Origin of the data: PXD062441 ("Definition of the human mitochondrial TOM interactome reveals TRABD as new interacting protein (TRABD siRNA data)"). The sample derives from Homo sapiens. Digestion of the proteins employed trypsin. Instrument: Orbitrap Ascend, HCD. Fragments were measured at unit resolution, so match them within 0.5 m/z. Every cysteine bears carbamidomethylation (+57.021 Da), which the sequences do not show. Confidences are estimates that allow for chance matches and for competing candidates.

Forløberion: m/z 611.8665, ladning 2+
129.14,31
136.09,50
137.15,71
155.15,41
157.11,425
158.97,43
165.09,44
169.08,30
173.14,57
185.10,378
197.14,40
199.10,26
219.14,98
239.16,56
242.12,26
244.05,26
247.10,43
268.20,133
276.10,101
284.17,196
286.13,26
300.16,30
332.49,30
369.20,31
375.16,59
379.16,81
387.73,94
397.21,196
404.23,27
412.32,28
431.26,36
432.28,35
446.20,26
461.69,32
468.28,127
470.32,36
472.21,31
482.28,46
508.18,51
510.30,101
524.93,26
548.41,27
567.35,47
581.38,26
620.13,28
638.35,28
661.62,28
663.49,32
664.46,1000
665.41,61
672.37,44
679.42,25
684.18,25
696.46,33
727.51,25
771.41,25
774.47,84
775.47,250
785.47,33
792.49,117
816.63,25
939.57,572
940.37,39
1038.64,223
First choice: ALVFQPVAELK(+8), 0.99
Chemical formula: C52[13C]6H95N11[15N]2O15
Precursor mass error: -2.3 ppm
Intensity explained: 72%
Source protein: ATP-dependent 6-phosphofructokinase, muscle type (PFKM, P08237)
Position in protein: 717-727
Species: Homo sapiens
Neutral mass: 1221.718 Da
Ion assignments:
mz,ion
137.15,y1-H2O
155.15,y1
157.11,a2
185.10,b2
268.20,y2
284.17,b3
379.16,y3-H2O
387.73,y7-H2O 2+
397.21,y3
431.26,b4
468.28,y4
470.32,y8 2+
567.35,y5
638.35,b6-H2O
664.46,y6
665.41,y6 iso1
774.47,y7-H2O
775.47,y7-NH3
792.49,y7
939.57,y8
940.37,y8 iso1
1038.64,y9